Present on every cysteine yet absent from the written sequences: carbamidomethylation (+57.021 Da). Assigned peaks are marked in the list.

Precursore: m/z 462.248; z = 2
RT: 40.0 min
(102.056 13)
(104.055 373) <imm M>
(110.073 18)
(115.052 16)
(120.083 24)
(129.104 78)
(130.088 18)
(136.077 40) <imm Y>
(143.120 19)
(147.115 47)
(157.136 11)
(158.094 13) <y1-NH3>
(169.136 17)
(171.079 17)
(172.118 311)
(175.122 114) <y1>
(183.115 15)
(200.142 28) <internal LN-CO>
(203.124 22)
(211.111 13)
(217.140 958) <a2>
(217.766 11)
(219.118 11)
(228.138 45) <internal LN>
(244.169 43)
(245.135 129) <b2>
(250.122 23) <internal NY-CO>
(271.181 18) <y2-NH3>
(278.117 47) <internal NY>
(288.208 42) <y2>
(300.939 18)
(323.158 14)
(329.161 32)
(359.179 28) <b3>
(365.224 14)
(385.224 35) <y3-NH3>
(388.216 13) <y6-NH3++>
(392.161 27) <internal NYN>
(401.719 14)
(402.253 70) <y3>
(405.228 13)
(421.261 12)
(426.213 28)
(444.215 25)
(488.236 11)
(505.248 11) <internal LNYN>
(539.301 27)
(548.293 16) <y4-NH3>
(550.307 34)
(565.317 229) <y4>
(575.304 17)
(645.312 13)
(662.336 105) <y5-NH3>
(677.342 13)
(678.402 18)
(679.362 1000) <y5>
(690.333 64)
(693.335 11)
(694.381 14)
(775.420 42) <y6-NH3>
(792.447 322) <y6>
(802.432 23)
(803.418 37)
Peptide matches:
* MLNYNIR [99%]
Mods: none
Molecular formula: C40H66N12O11S
Calculated monoisotopic mass: 922.4695 Da
Intensity explained: 76%
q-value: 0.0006
Source protein: Ribosome hibernation promoting factor (raiA, A0A1D2KJE2)
Precursor neutral mass: 922.481 Da

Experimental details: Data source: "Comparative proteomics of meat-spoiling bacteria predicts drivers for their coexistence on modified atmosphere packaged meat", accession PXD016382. Conditions of this sample: material: bacterial cells; medium: meat simulation medium; time: exponential growth phase. The protease used was trypsin. Mass spectrometer Q Exactive HF-X, fragmentation HCD.